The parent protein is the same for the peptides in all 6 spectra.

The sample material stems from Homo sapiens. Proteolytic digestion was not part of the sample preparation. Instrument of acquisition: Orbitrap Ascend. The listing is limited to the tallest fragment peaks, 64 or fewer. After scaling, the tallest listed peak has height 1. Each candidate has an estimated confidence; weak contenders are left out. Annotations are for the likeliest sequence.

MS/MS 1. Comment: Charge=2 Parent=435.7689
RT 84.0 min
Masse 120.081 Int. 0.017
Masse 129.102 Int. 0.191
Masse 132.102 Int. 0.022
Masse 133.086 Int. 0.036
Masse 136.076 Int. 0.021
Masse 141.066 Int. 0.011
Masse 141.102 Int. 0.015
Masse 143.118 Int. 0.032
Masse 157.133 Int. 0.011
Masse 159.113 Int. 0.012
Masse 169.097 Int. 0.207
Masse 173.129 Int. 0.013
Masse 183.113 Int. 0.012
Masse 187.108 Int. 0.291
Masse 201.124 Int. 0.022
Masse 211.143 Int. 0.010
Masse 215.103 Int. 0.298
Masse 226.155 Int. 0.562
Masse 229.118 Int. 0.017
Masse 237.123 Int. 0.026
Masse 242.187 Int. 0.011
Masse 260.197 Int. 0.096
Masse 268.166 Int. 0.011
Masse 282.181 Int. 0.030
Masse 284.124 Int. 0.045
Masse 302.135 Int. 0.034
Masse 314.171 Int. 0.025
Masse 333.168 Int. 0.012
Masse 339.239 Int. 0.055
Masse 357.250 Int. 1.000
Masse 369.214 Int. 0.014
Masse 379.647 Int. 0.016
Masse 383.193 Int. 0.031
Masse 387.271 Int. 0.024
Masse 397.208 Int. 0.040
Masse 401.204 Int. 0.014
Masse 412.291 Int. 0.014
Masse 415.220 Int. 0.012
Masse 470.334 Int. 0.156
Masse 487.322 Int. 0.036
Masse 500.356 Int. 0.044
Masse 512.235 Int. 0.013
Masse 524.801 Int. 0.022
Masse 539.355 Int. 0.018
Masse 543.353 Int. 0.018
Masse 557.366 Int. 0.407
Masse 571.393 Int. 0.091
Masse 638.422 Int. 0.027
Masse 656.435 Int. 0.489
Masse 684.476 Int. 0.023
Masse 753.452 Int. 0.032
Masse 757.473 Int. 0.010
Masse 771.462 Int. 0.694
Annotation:
132.102 → y1
173.129 → internal SL-CO
183.113 → internal SL-H2O
187.108 → a2
201.124 → internal SL
211.143 → internal LP
215.103 → b2
226.155 → internal PK
242.187 → y2-H2O
260.197 → y2
284.124 → internal DVS-H2O
302.135 → internal DVS
314.171 → b3
339.239 → y3-H2O
357.250 → y3
383.193 → b4-H2O
401.204 → b4
415.220 → internal DVSL
470.334 → y4
539.355 → y5-H2O
557.366 → y5
638.422 → y6-H2O
656.435 → y6
753.452 → y7-H2O
771.462 → y7
Peptide call: VDVSLPKL
Assignment confidence: 99%

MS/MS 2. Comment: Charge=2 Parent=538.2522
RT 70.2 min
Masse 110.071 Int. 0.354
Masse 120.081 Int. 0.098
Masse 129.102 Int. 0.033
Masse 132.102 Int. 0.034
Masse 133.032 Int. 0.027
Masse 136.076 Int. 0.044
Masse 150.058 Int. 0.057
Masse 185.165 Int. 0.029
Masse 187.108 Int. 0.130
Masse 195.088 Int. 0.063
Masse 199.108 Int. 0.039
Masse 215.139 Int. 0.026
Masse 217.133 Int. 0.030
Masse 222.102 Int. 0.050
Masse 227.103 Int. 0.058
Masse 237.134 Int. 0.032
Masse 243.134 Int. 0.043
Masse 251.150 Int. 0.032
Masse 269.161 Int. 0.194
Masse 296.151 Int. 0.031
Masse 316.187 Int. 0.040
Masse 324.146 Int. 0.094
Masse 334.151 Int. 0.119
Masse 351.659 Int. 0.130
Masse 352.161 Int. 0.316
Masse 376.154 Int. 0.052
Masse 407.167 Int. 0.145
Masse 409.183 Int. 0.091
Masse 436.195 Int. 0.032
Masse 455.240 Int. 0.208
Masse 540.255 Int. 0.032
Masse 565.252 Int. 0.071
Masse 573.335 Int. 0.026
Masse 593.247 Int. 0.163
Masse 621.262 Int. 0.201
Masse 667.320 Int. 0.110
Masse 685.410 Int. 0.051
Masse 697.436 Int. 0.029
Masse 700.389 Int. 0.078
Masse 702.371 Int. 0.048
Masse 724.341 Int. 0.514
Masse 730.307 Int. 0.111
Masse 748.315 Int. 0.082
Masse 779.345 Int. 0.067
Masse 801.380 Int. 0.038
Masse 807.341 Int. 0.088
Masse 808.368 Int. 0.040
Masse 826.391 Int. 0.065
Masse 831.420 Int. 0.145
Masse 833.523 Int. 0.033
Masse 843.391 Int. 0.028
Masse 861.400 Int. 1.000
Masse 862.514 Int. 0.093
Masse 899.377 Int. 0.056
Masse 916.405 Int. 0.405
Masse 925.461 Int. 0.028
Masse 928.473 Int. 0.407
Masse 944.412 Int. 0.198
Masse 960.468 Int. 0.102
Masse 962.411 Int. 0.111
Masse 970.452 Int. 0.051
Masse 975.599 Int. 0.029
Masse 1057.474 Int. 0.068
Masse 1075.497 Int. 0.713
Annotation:
110.071 → imm. H
132.102 → y1
187.108 → a2
195.088 → internal HG
237.134 → internal VH
251.150 → y2-H2O
269.161 → y2
296.151 → internal WH-CO
324.146 → internal WH
334.151 → b3-H2O
352.161 → b3
407.167 → internal HGPD
409.183 → b4
455.240 → y3
621.262 → b6
667.320 → y5
724.341 → y6
779.345 → a7
807.341 → b7
843.391 → y7-H2O
861.400 → y7
960.468 → y8
1075.497 → p
Peptide call: DVHGPDWHL
Assignment confidence: 99%

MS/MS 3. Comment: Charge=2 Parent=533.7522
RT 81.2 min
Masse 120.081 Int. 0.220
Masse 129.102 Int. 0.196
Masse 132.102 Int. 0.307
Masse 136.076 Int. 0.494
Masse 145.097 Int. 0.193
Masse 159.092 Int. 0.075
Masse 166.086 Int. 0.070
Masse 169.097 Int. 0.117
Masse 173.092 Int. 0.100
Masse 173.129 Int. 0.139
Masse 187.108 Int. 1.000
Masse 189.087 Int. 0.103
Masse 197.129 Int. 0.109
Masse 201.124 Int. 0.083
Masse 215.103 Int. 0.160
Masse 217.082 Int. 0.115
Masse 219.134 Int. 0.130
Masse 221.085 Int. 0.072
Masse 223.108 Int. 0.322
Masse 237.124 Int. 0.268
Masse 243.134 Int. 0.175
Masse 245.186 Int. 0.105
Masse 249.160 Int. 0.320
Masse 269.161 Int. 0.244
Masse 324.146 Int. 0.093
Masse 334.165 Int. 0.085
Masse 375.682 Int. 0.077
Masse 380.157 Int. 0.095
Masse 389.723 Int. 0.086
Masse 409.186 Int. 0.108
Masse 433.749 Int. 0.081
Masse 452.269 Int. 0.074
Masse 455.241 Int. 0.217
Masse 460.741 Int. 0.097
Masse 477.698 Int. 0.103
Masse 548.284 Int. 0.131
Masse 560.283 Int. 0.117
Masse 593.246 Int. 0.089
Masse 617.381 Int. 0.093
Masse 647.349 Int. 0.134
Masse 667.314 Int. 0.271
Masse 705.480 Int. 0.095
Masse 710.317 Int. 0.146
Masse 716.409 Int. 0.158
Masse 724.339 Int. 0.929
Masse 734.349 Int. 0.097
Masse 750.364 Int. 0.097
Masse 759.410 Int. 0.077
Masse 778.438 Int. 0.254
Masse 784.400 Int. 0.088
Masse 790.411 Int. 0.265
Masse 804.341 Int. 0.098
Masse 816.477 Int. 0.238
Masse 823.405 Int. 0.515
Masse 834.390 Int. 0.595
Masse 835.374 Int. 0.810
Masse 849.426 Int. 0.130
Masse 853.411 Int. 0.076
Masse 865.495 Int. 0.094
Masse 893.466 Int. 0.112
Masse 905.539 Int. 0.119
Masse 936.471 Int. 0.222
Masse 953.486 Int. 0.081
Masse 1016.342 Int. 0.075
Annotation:
132.102 → y1
159.092 → imm. W
187.108 → a2
215.103 → b2
269.161 → y2
334.165 → y5^2+
455.241 → y3
667.314 → y5
724.339 → y6
834.390 → y7-H2O
835.374 → y7-NH3
Peptide call: DVQGPDWHL
Assignment confidence: 99%

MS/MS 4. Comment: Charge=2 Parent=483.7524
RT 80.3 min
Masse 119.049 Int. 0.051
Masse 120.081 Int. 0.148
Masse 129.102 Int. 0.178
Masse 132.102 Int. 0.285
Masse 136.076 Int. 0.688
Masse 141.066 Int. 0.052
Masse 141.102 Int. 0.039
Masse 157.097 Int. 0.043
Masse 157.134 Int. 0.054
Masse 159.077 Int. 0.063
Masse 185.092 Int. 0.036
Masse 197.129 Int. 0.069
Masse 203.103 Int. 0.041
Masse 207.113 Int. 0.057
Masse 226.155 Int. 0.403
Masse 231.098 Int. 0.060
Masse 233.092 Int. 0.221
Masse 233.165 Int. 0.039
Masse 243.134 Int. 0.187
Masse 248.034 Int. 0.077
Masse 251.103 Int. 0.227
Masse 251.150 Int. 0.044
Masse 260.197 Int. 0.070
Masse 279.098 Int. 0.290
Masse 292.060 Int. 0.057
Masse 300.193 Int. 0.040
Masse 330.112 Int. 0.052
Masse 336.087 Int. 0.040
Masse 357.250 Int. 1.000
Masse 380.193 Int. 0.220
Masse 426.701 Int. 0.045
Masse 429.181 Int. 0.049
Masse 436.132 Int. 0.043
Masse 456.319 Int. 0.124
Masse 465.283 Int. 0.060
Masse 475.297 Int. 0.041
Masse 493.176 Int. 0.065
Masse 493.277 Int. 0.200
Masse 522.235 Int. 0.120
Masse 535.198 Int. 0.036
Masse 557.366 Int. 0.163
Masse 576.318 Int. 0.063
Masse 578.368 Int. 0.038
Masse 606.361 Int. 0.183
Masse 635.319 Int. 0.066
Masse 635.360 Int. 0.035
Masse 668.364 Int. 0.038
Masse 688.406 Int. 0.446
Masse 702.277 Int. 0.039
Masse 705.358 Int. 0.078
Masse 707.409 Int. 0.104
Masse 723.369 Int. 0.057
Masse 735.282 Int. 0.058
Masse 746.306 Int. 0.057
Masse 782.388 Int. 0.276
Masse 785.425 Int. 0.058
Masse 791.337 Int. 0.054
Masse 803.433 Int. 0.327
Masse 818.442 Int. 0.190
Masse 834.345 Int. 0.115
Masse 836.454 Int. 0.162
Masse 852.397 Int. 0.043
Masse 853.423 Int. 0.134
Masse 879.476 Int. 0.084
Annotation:
132.102 → y1
136.076 → imm. Y
197.129 → internal VP
226.155 → internal PK
251.103 → a2
260.197 → y2
279.098 → b2
357.250 → y3
456.319 → y4
493.176 → b4-H2O
557.366 → y5
688.406 → y6
785.425 → y7-H2O
803.433 → y7
Peptide call: YDMTVPKL
Assignment confidence: 99%

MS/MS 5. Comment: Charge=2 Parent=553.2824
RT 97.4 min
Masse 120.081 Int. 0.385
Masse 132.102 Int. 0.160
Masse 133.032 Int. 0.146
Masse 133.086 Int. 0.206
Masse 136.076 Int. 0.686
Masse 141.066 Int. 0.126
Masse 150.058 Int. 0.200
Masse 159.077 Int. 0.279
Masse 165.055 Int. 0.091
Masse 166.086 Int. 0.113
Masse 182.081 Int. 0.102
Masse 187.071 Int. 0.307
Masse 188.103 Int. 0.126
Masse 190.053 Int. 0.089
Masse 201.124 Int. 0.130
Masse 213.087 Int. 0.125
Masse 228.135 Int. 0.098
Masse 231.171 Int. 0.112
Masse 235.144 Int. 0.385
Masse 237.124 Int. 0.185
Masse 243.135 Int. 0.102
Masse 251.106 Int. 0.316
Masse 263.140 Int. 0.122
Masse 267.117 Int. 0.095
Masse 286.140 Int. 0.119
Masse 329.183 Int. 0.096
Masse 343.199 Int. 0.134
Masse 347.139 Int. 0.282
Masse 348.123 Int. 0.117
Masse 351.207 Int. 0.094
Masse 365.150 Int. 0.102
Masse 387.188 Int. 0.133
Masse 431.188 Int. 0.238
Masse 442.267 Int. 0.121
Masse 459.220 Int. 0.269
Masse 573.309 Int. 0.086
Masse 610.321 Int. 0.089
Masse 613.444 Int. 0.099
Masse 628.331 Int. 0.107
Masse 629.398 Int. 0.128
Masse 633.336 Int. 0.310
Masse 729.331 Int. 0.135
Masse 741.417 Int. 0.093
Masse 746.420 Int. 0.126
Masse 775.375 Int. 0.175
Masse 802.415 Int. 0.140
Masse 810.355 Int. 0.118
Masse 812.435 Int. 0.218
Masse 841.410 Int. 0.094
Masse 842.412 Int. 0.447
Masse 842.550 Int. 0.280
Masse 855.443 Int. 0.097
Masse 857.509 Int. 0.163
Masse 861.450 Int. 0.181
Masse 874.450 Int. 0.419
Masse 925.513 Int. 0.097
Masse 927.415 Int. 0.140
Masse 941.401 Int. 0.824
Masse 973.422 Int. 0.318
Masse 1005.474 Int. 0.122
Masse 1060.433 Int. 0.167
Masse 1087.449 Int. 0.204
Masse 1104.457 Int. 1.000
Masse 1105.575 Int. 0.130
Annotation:
150.058 → y1
159.077 → a2
187.071 → b2
251.106 → y2
286.140 → b3
347.139 → y3-H2O
348.123 → y3-NH3
365.150 → y3
387.188 → b4
573.309 → y5-H2O
610.321 → b6-H2O
628.331 → b6
741.417 → b7
802.415 → y7-H2O
Peptide call: GEVTQLLNTM
Assignment confidence: 99%

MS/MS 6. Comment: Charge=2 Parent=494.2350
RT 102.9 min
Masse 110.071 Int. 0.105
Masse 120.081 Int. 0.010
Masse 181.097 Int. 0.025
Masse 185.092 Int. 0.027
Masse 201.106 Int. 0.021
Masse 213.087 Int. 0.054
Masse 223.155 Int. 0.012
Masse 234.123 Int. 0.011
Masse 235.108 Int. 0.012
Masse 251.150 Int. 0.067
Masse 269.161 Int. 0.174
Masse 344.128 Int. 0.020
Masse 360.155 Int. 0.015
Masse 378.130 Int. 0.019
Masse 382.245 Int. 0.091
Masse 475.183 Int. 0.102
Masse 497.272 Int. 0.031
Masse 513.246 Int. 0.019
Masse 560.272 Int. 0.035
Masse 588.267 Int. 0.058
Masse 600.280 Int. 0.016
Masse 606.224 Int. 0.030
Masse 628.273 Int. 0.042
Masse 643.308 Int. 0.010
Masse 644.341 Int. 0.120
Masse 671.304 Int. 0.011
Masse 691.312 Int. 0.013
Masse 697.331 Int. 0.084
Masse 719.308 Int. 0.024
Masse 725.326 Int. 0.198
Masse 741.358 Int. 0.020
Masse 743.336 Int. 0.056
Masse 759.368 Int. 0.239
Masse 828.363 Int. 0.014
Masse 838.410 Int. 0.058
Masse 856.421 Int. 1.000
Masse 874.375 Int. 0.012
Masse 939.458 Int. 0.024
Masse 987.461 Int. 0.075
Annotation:
110.071 → imm. H
120.081 → imm. F
185.092 → internal PD-CO
201.106 → a2
213.087 → internal PD
251.150 → y2-H2O
269.161 → y2
344.128 → b3
360.155 → internal PDF
378.130 → internal DFD
382.245 → y3
475.183 → internal PDFD
497.272 → y4
513.246 → internal FDLH
588.267 → internal PDFDL
606.224 → b5
644.341 → y5
691.312 → a6
719.308 → b6
725.326 → internal PDFDLH
741.358 → y6-H2O
759.368 → y6
838.410 → y7-H2O
856.421 → y7
987.461 → p
Peptide call: MPDFDLHL
Assignment confidence: 99%

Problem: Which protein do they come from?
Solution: Neuroblast differentiation-associated protein AHNAK (AHNAK, Q09666).